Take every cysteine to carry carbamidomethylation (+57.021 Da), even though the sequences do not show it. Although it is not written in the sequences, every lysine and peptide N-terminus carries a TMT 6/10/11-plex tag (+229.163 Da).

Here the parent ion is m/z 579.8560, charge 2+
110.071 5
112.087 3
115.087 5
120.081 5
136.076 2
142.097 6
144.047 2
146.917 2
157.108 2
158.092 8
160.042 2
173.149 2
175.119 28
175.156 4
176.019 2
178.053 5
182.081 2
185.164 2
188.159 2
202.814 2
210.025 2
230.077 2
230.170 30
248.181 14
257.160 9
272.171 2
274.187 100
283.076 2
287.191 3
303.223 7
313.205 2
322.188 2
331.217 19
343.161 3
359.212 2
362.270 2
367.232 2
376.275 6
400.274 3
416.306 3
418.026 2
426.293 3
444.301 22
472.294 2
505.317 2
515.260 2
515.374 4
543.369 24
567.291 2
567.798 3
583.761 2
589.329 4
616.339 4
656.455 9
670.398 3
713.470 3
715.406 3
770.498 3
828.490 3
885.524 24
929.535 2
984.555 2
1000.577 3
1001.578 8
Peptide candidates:
1. TIVLGGDVR | 0.99
Elemental formula: C48[13C]4H92N13[15N]O15
Calculated mass: 1157.6971 Da
Error: +0.3 ppm
Share of listed intensity explained: 71%
Bonds covered: 8 of 8
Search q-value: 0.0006
Residues whose order the peaks leave open: none
Identified fragments:
110.071 5 n/a
112.087 3 Imm-R-17
115.087 5 n/a
120.081 5 n/a
136.076 2 n/a
142.097 6 n/a
144.047 2 n/a
146.917 2 n/a
157.108 2 y1-18
158.092 8 y1-17
160.042 2 n/a
173.149 2 n/a
175.119 28 y1
175.156 4 n/a
176.019 2 n/a
178.053 5 n/a
182.081 2 n/a
185.164 2 n/a
188.159 2 n/a
202.814 2 n/a
210.025 2 n/a
230.077 2 int(GGD)
230.170 30 cleaved tag
248.181 14 n/a
257.160 9 y2-17
272.171 2 n/a
274.187 100 y2
283.076 2 n/a
287.191 3 n/a
303.223 7 a1
313.205 2 n/a
322.188 2 n/a
331.217 19 b1
343.161 3 int(LGGD)
359.212 2 n/a
362.270 2 n/a
367.232 2 n/a
376.275 6 n/a
400.274 3 n/a
416.306 3 a2
418.026 2 n/a
426.293 3 b2-18
444.301 22 b2
472.294 2 n/a
505.317 2 n/a
515.260 2 n/a
515.374 4 a3
543.369 24 b3
567.291 2 n/a
567.798 3 n/a
583.761 2 n/a
589.329 4 n/a
616.339 4 y6
656.455 9 b4
670.398 3 n/a
713.470 3 b5
715.406 3 y7
770.498 3 b6
828.490 3 y8
885.524 24 b7
929.535 2 n/a
984.555 2 n/a
1000.577 3 n/a
1001.578 8 n/a

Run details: Cleaved with trypsin.